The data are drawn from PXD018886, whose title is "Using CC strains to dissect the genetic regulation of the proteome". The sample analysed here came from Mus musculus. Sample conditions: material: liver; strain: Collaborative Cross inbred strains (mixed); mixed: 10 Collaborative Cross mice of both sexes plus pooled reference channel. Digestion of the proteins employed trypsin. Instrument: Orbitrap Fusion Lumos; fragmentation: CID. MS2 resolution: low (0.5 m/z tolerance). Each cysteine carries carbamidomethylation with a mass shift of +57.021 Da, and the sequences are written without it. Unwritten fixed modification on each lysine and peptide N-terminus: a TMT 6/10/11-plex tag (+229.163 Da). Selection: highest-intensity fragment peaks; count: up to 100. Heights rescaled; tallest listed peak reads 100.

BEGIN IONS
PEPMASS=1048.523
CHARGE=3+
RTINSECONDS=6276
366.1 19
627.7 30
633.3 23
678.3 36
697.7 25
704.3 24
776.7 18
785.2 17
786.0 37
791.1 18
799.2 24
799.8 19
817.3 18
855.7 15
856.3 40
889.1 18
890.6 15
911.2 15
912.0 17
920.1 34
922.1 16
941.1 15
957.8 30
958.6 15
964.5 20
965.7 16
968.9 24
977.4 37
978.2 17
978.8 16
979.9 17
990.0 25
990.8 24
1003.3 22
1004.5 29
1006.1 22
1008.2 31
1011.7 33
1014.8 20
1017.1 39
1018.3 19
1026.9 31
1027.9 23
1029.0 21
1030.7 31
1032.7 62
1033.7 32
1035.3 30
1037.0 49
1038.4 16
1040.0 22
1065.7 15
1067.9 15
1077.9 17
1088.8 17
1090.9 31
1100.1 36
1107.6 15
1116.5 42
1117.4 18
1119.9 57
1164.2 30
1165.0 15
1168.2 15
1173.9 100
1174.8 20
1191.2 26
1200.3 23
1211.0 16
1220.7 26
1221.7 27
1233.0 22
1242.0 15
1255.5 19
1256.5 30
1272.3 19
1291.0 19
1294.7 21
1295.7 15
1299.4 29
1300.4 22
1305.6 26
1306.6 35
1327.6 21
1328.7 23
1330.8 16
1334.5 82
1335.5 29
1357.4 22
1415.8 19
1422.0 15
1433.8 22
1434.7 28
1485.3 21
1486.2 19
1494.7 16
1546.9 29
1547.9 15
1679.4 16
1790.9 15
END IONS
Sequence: DLEEETGLHTGWIQNGGLFIASN[Deamidated]QQR (tentative, 60%) or DLEEETGLHTGWIQNGGLFIASNQQ[Deamidated]R (doubtful, 20%) or DLEEETGLHTGWIQNGGLFIASNQ[Deamidated]QR (doubtful, 15%)
The doubt is over which residue is modified.
Protein: Sarcosine dehydrogenase, mitochondrial (Sardh, Q99LB7)
Residues: 137-162
Organism: Mus musculus
Ion assignments for the leading candidate: 633.3 = y5, 704.3 = y6, 817.3 = y7, 964.5 = y8, 1305.6 = y12, 1433.8 = y13, 1546.9 = y14, 1014.8 = y18++, 1003.3 = b7, 1116.5 = b8, 627.7 = b9++, 678.3 = b10++, 856.3 = b13++, 920.1 = b14++, 977.4 = b15++, 1090.9 = b18++, 1164.2 = b19++, 1220.7 = b20++, 1256.5 = b21++, 1357.4 = b23++, 1485.3 = b25++, 911.2 = b14-H2O++, 1117.4 = b8 iso1, 1547.9 = y14 iso1